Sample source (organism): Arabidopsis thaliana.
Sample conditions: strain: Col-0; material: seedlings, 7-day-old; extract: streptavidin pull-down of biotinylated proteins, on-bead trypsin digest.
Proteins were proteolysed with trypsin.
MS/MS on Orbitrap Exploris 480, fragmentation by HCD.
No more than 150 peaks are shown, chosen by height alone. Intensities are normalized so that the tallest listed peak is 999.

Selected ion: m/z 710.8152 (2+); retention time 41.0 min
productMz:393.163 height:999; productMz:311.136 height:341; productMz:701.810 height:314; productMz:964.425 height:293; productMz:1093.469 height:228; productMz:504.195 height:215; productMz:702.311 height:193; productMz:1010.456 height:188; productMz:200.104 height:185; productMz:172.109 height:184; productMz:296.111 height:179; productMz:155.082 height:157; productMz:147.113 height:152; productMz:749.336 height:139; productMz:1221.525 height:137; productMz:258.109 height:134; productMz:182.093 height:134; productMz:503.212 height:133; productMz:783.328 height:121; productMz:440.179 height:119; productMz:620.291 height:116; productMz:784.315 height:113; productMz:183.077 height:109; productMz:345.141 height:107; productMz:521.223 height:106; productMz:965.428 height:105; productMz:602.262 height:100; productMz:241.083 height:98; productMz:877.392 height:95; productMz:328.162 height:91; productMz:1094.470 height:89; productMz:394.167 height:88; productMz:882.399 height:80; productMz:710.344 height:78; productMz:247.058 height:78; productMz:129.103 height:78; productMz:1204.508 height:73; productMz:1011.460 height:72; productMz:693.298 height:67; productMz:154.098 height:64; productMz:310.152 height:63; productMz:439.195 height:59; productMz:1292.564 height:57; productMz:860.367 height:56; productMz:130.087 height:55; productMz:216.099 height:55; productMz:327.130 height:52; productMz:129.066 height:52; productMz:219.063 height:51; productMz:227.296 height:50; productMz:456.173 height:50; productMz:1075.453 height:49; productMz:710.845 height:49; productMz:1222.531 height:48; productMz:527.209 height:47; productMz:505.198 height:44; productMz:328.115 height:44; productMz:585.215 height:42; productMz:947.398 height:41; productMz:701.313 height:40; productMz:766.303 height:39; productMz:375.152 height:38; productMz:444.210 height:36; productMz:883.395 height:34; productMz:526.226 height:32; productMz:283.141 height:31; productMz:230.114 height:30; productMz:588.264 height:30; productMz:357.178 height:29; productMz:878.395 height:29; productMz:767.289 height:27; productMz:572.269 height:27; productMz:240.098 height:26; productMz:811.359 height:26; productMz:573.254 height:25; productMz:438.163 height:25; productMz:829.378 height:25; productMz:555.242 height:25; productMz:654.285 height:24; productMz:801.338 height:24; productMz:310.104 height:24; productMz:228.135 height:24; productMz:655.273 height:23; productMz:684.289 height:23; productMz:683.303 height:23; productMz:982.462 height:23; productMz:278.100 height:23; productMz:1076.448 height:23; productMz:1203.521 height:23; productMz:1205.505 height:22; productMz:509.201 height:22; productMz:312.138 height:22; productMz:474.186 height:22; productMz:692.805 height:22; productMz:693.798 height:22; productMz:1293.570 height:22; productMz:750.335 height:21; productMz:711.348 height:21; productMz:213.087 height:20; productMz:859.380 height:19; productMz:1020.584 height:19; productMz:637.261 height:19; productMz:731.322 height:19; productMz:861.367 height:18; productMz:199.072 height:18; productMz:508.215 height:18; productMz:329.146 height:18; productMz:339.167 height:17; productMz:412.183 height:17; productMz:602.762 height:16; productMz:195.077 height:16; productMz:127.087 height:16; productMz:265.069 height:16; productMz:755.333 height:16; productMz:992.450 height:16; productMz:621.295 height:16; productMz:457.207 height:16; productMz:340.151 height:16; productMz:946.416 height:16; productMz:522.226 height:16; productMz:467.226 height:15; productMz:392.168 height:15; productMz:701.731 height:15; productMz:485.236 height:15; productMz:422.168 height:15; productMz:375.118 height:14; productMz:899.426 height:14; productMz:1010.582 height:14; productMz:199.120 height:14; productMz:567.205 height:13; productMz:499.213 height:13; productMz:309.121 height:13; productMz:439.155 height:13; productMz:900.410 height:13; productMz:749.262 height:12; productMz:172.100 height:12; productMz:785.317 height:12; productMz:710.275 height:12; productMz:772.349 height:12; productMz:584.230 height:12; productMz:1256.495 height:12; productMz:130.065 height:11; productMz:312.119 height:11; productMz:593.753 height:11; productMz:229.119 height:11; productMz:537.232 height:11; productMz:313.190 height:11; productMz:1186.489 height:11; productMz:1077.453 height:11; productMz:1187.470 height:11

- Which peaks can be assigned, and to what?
  147.113 y1; 296.111 y2; 393.163 y3; 521.223 y4; 620.291 y5; 749.336 y6; 877.392 y7; 964.425 y8; 1093.469 y9; 1221.525 y10; 1292.564 y11; 200.104 b2; 328.162 b3; 457.207 b4; 801.338 b7; 900.410 b8; 129.103 y1-H2O; 130.087 y1-NH3; 278.100 y2-H2O; 375.152 y3-H2O; 503.212 y4-H2O; 504.195 y4-NH3; 731.322 y6-H2O; 859.380 y7-H2O; 860.367 y7-NH3; 946.416 y8-H2O; 947.398 y8-NH3; 1075.453 y9-H2O; 1203.521 y10-H2O; 1204.508 y10-NH3; 602.262 y10-H2O^2; 182.093 b2-H2O; 183.077 b2-NH3; 310.152 b3-H2O; 311.136 b3-NH3; 440.179 b4-NH3; 526.226 b5-H2O; 527.209 b5-NH3; 654.285 b6-H2O; 655.273 b6-NH3; 783.328 b7-H2O; 784.315 b7-NH3; 882.399 b8-H2O; 1010.456 b9-H2O; 172.109 a2; 701.810 p-H2O^2; 216.099 int(SQ); 219.063 int(PC[Methylthio]-CO); 228.135 int(VQ); 229.119 int(EV); 230.114 int(QE-CO); 240.098 int(QE-H2O); 247.058 int(PC[Methylthio]); 258.109 int(QE); 327.130 int(QES-H2O); 329.146 int(AQE); 339.167 int(QEV-H2O); 345.141 int(QES); 357.178 int(QEV); 375.118 int(QPC[Methylthio]); 444.210 int(SQEV); 474.186 int(ESQE); 485.236 int(QEVQ); 312.138 b3-NH3 M+1; 394.167 y3 M+1; 505.198 y4-NH3 M+1; 522.226 y4 M+1; 602.762 y10-H2O^2 M+1; 621.295 y5 M+1; 702.311 p-H2O^2 M+1; 750.335 y6 M+1; 785.317 b7-NH3 M+1; 861.367 y7-NH3 M+1; 878.395 y7 M+1; 883.395 b8-H2O M+1; 965.428 y8 M+1; 1011.460 b9-H2O M+1; 1076.448 y9-H2O M+1; 1077.453 y9-H2O M+2; 1094.470 y9 M+1; 1205.505 y10-NH3 M+1; 1222.531 y10 M+1; 1293.570 y11 M+1

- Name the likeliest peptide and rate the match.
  {"QAQESQEVQPC[Methylthio]K": 0.99}